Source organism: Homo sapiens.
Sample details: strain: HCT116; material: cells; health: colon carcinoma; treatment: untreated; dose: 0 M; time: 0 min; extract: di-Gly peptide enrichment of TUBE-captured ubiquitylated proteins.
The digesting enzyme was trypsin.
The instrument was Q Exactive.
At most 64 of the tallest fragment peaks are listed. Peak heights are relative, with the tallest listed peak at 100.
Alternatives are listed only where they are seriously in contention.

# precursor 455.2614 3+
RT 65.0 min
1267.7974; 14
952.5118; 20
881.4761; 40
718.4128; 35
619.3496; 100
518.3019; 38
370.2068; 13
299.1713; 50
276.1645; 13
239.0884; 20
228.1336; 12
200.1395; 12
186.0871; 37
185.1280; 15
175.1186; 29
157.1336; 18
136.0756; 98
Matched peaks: y1 = 175.1186, y2 = 276.1645, y3 = 518.3019, y4 = 619.3496, y5 = 718.4128, y6 = 881.4761, y7 = 952.5118, b2 = 185.1280, b3 = 299.1713, a2 = 157.1336, int(AN) = 186.0871, int(NL-28) = 200.1395, int(NL) = 228.1336, int(ANLA) = 370.2068, immonium Y = 136.0756
Peptide candidates:
- IANLAYVTK(gg)TR [very strong]
PTMs: a diglycine remnant of ubiquitin on K9
Calculated mass: 1362.7619 Da
Explained intensity: 94%
Backbone bonds with an ion: 9 of 10
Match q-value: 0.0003
Source protein: Helicase MOV-10 (MOV10, Q9HCE1)
Protein positions: 63-73
Stretches of unproven order: I1-A2